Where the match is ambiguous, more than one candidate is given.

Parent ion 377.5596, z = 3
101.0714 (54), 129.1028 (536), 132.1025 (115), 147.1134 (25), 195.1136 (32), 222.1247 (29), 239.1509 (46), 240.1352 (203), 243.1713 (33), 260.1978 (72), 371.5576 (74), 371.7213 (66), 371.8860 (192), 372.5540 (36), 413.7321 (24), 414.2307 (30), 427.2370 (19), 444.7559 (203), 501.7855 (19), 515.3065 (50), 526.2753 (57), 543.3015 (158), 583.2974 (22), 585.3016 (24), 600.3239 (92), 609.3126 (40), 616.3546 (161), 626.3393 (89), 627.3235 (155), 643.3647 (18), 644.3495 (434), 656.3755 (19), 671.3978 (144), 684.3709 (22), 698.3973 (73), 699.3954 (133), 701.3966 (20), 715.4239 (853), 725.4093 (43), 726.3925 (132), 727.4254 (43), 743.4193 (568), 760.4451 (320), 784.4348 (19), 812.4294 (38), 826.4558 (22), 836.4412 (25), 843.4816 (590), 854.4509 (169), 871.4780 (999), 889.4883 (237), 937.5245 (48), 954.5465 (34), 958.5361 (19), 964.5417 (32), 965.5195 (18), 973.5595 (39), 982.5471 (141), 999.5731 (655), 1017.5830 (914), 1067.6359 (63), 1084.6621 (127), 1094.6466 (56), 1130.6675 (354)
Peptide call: RRTETVQKL
Conf.: almost certain
Mods: none; Calculated mass: 1129.6568 Da; Precursor mass error: +0.2 ppm; Bond coverage: 5 of 8; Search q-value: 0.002; Species: Homo sapiens; Neutral mass: 1129.657 Da; Residues whose order the peaks leave open: R1-E4
Peak annotations:
b7	871.4780
a6	715.4239
b8	999.5731
a7	843.4816
b6	743.4193
b5	644.3495
p	1130.6675
p-NH3+++	371.8860
b7-NH3	854.4509
a5	616.3546
b4	543.3015
b5-NH3	627.3235
b8-NH3	982.5471
b6-NH3	726.3925
y1	132.1025
b5-H2O	626.3393
p-H2O+++	371.5576
y2	260.1978
b4-NH3	526.2753
imm Q	101.0714
a4	515.3065
b6-H2O	725.4093
y2-NH3	243.1713
b7-H2O++	427.2370

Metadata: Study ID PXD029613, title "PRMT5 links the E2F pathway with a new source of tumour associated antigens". Sample species: Homo sapiens. Sample details: strain: HCT116; material: colon cancer cells. The spectra come from peptides that were not subjected to protease digestion. Instrument of acquisition: Orbitrap Fusion Lumos.